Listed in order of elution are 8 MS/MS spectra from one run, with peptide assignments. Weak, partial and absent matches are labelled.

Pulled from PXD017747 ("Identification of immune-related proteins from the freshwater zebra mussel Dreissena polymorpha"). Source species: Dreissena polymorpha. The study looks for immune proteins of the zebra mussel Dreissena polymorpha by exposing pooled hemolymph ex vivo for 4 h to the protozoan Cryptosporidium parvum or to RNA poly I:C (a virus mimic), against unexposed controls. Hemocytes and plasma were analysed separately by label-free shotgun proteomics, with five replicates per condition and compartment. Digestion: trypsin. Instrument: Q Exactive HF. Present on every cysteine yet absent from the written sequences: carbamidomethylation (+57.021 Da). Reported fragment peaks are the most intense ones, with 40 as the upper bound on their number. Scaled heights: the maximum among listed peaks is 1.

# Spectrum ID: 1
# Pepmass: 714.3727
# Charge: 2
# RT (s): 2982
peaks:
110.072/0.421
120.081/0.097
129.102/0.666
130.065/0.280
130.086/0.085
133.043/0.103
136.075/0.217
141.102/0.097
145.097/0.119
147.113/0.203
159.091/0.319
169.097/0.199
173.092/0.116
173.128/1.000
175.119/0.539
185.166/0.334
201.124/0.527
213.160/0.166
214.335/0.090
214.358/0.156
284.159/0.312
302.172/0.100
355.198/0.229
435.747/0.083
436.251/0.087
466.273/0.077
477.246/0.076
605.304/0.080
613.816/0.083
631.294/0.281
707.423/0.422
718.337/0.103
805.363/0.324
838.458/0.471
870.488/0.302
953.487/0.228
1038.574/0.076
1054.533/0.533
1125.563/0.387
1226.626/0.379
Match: SLTATDMGALYKR via the M+1 peak
How sure: 99%
Also possible: none
Modified residues: none
Intensity explained: 57%
Cleavages seen: 8 of 12
From protein: Vitellogenin domain-containing protein (DPMN_085284, A0A9D3YGL5)
Location: 342-354
Neutral mass: 1426.731 Da (M+1 peak)
Peak identities:
  173.13 a2
  175.12 y1
  1054.53 y9
  201.12 b2
  838.46 y7
  707.42 y6
  1125.56 y10
  1226.63 y11
  284.16 b3-H2O
  355.20 b4-H2O
  953.49 y8
  136.08 Y immonium
  145.10 int TA-CO
  173.09 int TA
  302.17 b3
  613.82 y11++
  605.30 y11-NH3++
  466.27 y3
  477.25 y8++

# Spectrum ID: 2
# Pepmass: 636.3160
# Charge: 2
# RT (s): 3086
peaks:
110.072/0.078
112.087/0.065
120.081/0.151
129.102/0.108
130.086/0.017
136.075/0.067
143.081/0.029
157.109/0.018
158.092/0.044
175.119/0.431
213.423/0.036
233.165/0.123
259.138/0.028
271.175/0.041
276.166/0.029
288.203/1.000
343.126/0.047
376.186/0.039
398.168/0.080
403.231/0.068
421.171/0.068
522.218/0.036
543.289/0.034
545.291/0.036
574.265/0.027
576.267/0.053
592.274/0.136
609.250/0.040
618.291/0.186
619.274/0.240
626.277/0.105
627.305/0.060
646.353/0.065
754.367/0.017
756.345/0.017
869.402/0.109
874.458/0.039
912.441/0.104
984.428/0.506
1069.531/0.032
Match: FIDIDKDDLR plus a sodium ion in place of a proton (+21.982 Da), site not determined
How sure: 90%
Also possible: none
Neutral mass: 1270.617 Da
Peak identities:
  288.20 y2
  984.43 b8
  175.12 y1
  120.08 F immonium
  233.17 a2
  869.40 b7
  626.28 b5
  398.17 b3
  403.23 y3
  112.09 R-NH3 immonium
  646.35 y5
  627.31 p-H2O++
  158.09 y1-NH3
  271.18 y2-NH3
  874.46 y7
  157.11 y1-H2O
  754.37 b6

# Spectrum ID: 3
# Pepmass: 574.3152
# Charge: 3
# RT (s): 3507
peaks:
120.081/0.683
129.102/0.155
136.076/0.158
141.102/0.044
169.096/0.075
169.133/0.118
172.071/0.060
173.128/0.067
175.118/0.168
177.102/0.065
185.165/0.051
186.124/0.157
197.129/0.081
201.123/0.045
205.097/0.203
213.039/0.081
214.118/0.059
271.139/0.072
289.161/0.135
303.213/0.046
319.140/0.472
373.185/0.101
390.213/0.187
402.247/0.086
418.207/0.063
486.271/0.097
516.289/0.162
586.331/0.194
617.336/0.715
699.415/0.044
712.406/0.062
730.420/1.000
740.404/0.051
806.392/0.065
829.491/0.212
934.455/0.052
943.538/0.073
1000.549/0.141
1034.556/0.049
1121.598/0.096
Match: ISMAPVSSTFIPEGKR via the M+1 peak
How sure: 80%
Also possible: none
Neutral mass: 1719.924 Da (M+1 peak)
Peak identities:
  120.08 F immonium
  586.33 y5
  175.12 y1
  1121.60 y10
  173.13 a2
  1034.56 y9
  303.21 y2
  201.12 b2
  699.42 y6

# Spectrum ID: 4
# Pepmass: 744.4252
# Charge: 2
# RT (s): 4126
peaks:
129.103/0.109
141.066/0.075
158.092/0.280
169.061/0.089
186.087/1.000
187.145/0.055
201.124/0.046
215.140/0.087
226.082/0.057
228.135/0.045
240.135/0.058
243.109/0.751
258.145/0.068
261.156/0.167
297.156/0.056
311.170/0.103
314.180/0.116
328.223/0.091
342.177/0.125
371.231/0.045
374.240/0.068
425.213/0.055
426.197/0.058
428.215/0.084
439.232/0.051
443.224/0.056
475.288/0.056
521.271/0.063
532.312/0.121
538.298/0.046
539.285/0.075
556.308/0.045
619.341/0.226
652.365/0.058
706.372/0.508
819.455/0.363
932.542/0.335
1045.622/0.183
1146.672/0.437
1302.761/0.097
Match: NAGVTLLISSGTLNK
How sure: 75%
Also possible: none
Neutral mass: 1486.836 Da
Peak identities:
  186.09 b2
  243.11 b3
  706.37 y7
  1146.67 y11
  819.46 y8
  932.54 y9
  158.09 a2
  619.34 y6
  1045.62 y10
  261.16 y2
  342.18 b4
  532.31 y5
  314.18 a4
  129.10 y1-H2O
  1302.76 y13
  328.22 int TLL
  169.06 b2-NH3
  215.14 int TL
  539.29 b6-NH3
  258.15 int GVT
  374.24 y3
  652.37 b7-NH3
  426.20 b5-NH3
  240.14 int GVT-H2O
  226.08 b3-NH3
  475.29 y4
  443.22 b5
  425.21 b5-H2O
  187.15 int TL-CO
  538.30 b6-H2O
  201.12 int VT
  556.31 b6
  228.14 int LN
  371.23 int GVTL

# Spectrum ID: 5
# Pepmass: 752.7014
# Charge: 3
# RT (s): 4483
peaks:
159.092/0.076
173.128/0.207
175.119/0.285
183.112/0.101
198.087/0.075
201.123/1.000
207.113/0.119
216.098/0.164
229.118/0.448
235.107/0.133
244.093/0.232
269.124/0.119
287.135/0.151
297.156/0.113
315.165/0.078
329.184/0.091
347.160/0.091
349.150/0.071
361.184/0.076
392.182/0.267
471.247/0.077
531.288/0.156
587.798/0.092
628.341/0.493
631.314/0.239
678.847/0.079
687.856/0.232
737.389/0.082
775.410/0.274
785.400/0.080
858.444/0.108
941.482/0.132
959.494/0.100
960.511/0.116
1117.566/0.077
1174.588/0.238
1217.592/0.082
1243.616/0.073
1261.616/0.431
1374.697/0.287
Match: AGDIASCYADASLAEKELGWK via the M+1 peak
How sure: 55%
Also possible: RSACYRLYFESLTFSEAR (prob. 10%)
The fragments do not clearly separate these candidates.
Neutral mass: 2255.082 Da (M+1 peak)
Peak identities, taking the likeliest candidate:
  244.09 b3
  216.10 a3
  960.51 y8
  159.09 W immonium

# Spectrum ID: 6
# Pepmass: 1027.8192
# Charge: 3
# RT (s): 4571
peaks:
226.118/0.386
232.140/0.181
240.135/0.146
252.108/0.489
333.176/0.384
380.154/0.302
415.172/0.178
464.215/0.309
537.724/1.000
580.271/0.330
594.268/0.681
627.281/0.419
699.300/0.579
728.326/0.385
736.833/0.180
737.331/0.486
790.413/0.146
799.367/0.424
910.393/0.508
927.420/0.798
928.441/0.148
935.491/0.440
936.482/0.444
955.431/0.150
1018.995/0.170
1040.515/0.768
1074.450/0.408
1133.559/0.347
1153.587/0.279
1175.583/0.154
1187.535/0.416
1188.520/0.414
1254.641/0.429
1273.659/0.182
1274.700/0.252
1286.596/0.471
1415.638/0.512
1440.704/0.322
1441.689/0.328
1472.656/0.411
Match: NHYFHPYDIVEGPAGETLIQATYMGEK via the M+1 peak
How sure: 99%
Also possible: none
Modified residues: none
Intensity explained: 74%
Cleavages seen: 18 of 26
From protein: Uncharacterized protein (DPMN_113168, A0A9D4KHY8)
Location: 85-111
Neutral mass: 3080.436 Da (M+1 peak)
Peak identities:
  537.72 b8++
  927.42 y8
  1040.52 y9
  594.27 b9++
  699.30 b5
  1415.64 b11
  910.39 y8-NH3
  252.11 b2
  737.33 b12++ isotope
  1286.60 b10
  1254.64 y11
  799.37 y7
  627.28 y5
  1187.54 b9
  1472.66 b12
  1074.45 b8
  226.12 int GPA
  728.33 y6
  333.18 y3
  1440.70 y13
  464.22 y4
  1153.59 y10
  736.83 b12++
  415.17 b3
  955.43 b17-H2O++

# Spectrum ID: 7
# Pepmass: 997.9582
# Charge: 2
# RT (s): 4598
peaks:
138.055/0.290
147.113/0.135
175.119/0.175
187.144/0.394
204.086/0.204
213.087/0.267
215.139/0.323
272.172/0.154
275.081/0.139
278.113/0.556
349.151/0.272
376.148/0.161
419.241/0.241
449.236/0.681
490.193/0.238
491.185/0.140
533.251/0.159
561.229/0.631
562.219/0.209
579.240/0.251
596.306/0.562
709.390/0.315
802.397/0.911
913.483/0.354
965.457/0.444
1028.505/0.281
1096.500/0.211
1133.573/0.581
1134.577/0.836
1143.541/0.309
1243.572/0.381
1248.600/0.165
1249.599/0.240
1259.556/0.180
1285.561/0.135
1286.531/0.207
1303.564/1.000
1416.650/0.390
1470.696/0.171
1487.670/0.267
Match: TIM(+15.99)YGGIFMYPATSDSPK
How sure: 90%
Also possible: none
Modified residues: oxidation on M3
Intensity explained: 26%
Cleavages seen: 7 of 17
Neutral mass: 1993.902 Da
Peak identities:
  802.40 y8
  278.11 int YGG
  965.46 y9
  187.14 a2
  1243.57 y11
  215.14 b2
  1096.50 y10
  1470.70 y14
  147.11 y1

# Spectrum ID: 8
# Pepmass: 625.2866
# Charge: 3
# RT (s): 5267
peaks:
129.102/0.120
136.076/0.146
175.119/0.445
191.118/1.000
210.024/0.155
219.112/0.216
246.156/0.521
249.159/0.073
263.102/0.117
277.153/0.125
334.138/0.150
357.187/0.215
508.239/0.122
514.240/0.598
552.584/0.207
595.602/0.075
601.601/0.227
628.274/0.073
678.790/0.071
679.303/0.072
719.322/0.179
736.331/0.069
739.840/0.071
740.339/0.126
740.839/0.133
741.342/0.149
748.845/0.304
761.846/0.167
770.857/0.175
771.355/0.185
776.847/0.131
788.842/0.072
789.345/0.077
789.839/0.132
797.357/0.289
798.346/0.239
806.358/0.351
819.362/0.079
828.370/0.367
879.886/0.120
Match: AFDALTQYLYQFEAR plus a calcium ion in place of two protons (+37.947 Da), site not determined
How sure: 30%
Also possible: none
Neutral mass: 1872.838 Da
Peak identities:
  191.12 a2
  514.24 y12+++
  246.16 y2
  175.12 y1
  828.37 y13++
  601.60 y14+++
  219.11 b2
  552.58 y13+++
  771.36 y12++ isotope
  770.86 y12++
  761.85 y12-H2O++
  334.14 b3
  136.08 Y immonium
  277.15 int YL
  263.10 int FD
  819.36 y13-H2O++
  249.16 int YL-CO
  628.27 y9++
  678.79 y10++